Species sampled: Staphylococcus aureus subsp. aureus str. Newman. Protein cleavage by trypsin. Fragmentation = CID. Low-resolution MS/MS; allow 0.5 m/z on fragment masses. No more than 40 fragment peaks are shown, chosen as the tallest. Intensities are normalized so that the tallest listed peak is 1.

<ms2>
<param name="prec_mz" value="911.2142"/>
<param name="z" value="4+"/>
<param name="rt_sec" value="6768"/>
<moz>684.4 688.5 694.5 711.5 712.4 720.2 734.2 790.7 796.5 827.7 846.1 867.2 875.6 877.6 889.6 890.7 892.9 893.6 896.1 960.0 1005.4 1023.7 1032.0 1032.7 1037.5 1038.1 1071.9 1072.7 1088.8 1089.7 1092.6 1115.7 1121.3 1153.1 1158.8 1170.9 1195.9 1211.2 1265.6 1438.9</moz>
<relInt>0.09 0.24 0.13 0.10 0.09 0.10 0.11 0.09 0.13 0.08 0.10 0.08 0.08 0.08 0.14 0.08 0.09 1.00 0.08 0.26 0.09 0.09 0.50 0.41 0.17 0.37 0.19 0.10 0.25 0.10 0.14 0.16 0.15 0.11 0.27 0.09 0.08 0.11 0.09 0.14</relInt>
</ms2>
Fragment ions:
1032.0 y17++
688.5 y17+++
1088.8 y18++ +L
889.6 y22+++
1438.9 y24++ +PI
1005.4 y25+++ +H
1115.7 y28+++ +AYP
1158.8 y29+++ +E
684.4 b12++
790.7 b14++ +VL
1265.6 b22++
Proposed peptide: APEAYPHPIYNNVLPHIDVFLENGYTK[Label:13C(6)15N(2)]EEQK[Label:13C(6)15N(2)]
Assignment confidence: 0.75
Observed mass: 3640.828 Da